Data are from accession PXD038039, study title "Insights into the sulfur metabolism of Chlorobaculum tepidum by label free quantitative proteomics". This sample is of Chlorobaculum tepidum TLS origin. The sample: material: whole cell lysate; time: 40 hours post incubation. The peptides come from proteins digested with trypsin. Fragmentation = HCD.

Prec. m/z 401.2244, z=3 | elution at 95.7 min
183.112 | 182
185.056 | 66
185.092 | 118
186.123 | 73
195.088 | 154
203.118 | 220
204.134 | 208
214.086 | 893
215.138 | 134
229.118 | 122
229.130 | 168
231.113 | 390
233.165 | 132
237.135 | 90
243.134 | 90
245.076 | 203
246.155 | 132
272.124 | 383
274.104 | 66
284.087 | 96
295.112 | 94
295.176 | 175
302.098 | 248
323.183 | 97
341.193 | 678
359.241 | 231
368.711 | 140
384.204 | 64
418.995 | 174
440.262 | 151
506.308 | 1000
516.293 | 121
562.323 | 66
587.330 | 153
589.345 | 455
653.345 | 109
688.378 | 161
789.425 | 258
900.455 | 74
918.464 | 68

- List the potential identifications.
  * LGLETTFVHGK | 0.99

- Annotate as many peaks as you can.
  341.193 (y3), 789.425 (y7), 204.134 (y2), 688.378 (y6), 587.330 (y5), 440.262 (y4), 323.183 (y3-H2O), 900.455 (y8-H2O), 186.123 (y2-H2O), 918.464 (y8), 384.204 (int. FVH)

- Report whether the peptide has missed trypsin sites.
  No site was missed.

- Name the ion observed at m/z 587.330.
  m/z 587.330 is due to y5, that is, the last 5 residues (FVHGK), charge 1+.